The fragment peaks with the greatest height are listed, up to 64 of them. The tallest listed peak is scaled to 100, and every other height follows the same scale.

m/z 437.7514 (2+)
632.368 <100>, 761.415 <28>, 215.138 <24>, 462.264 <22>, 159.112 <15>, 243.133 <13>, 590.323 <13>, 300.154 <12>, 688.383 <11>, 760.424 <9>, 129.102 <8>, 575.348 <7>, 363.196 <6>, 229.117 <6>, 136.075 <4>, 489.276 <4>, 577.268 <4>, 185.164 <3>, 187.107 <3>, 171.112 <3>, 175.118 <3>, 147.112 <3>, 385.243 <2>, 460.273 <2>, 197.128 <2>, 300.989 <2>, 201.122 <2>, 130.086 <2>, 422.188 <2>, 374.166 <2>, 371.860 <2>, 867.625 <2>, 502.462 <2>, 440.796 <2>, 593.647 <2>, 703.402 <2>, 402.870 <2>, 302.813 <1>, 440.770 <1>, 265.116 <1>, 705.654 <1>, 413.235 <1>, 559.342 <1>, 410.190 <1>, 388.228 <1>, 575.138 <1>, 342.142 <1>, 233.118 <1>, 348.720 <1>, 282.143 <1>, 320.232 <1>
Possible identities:
* LEGLVTSR (good, 95%)
Modifications: none
Theoretical neutral mass: 873.4920 Da
Explained intensity: 65%
Cleavages seen: 6 of 7
Neutral mass: 873.488 Da
Assignments: 175.118: y1; 363.196: y3; 462.264: y4; 575.348: y5; 632.368: y6; 761.415: y7; 243.133: b2; 300.154: b3; 413.235: b4; 282.143: b3-H2O; 215.138: a2; 385.243: a4; 171.112: GL internal; 201.122: VT internal

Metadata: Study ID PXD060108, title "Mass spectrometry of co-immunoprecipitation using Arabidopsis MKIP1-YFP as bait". Sample organism: Arabidopsis thaliana. Soluble leaf proteins immunoprecipitated with anti-YFP µMACS beads; TCA precipitation, microwave trypsin digestion, optional Phoenix cleanup; nanoAcquity C18 90-min gradient, Q Exactive DDA top12 HCD; MaxQuant. Recorded for this sample: strain: Col-0; extract: anti-YFP co-immunoprecipitate. Enzyme used for proteolysis: trypsin. Run on Q Exactive. Charge deconvolution was applied to those fragments whose charge was readable.